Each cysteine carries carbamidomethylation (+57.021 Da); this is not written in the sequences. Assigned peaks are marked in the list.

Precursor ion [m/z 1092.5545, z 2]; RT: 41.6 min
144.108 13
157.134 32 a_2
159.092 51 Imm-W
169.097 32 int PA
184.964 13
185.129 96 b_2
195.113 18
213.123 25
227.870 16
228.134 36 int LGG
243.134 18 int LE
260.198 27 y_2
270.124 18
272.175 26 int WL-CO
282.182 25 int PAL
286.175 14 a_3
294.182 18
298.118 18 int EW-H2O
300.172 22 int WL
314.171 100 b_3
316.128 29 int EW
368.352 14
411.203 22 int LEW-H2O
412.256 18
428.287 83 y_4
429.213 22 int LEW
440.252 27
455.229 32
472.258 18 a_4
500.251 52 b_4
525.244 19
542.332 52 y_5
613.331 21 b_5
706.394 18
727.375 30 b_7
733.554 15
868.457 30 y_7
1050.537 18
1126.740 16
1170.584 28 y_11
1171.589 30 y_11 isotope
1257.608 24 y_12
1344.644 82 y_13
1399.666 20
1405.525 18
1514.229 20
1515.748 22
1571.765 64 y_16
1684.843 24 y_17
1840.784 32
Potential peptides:
1. ALEWLGGISSGGSTYYNPALK, probability 99%
Modifications: none
Precursor mass error: +2.1 ppm
Explained intensity: 73%
Bonds covered: 12 of 20
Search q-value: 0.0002
Precursor neutral mass: 2183.094 Da
Residues the ladder does not order: A1-L2, G11-T14, P18-A19, L20-K21

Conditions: Digestion enzyme: trypsin. Acquisition was done on Q Exactive.